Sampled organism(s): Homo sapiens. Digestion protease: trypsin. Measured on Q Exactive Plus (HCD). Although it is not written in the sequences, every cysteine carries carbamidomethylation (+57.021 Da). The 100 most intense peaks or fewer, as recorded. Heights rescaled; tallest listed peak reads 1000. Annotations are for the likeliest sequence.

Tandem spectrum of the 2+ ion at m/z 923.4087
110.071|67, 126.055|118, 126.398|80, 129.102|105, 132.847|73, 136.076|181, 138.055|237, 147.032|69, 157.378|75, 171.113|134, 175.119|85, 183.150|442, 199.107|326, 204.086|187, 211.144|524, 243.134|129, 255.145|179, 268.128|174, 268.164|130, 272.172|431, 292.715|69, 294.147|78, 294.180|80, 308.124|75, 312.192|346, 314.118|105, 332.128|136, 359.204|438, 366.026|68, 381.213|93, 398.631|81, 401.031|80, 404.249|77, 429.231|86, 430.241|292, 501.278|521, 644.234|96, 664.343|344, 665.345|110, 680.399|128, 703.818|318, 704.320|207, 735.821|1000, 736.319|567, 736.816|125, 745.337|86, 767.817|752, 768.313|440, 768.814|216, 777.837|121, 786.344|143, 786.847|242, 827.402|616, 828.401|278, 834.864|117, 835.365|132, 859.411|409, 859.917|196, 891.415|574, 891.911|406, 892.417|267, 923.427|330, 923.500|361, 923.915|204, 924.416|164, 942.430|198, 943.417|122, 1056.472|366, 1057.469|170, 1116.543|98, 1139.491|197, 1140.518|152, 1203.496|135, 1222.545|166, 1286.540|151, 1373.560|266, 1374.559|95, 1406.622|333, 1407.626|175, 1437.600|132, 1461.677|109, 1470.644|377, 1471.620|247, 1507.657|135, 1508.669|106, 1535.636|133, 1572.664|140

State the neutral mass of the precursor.
It comes to 1844.803 Da, via (m/z − 1.00728) × 2.

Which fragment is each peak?
y1 +R at 175.119; y2 +P at 272.172; y3 +S at 359.204; y4 +A at 430.241; y5 +A at 501.278; y6 +Y at 664.343; y7 +Y at 827.402; y8 +D at 942.430; y9 +N at 1056.472; y13(2+) at 767.817; b2 +LP at 211.144; b3 +T at 312.192; y2-NH3 at 255.145; y11-CH4SO at 1286.540; y13-CH4SO(2+) at 735.821; b3-H2O at 294.180; a2 at 183.150; precursor-CH4SO(2+) at 891.415; PT-CO internal at 171.113; PT internal at 199.107; PSM[Oxidation]-H2O internal at 314.118; PSM[Oxidation] internal at 332.128; immonium Y at 136.076; y6 M+1 at 665.345; y13-CH4SO(2+) M+1 at 736.319; y13-CH4SO(2+) M+2 at 736.816; y13(2+) M+1 at 768.313; y13(2+) M+2 at 768.814; y7 M+1 at 828.401; precursor-CH4SO(2+) M+1 at 891.911; precursor-CH4SO(2+) M+2 at 892.417; y9 M+1 at 1057.469

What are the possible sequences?
LPTPSM[Oxidation]M[Oxidation]NDYYAASPR
How sure: near certain
Could also be: none

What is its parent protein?
Zinc finger protein 638 (ZNF638, Q14966), residues 407 to 422.